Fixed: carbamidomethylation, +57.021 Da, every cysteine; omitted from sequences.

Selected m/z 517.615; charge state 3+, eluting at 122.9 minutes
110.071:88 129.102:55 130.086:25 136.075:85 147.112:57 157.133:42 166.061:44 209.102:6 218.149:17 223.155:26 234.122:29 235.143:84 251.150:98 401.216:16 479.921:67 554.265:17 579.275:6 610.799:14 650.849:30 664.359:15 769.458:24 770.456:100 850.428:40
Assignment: LHASIIDHGFEIAK
Match confidence: highly likely, 90%
PTMs: none
Elemental formula: C71H111N19O20
Protein match: Universal stress protein family (PP_2187, Q88KV2)
Taxon: Pseudomonas putida
Neutral mass: 1549.823 Da
Labelled peaks: 110.071 is imm(H), 129.102 is y1-18, 130.086 is y1-17, 147.112 is y1, 218.149 is y2, 223.155 is a2, 251.150 is b2, 401.216 is y7^2+, 479.921 is y13^3+, 610.799 is b11^2+, 650.849 is y12^2+, 664.359 is y6

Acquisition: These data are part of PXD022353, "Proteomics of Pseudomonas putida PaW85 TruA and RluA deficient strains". The sample analysed here came from Pseudomonas putida KT2440. Conditions of this sample: strain: PaW85 (KT2440 isogenic); material: whole cells; genotype: wild type; medium: M9 glucose + casamino acids; time: mid-log phase. Protease used: trypsin. The mass spectrometer was LTQ Orbitrap XL.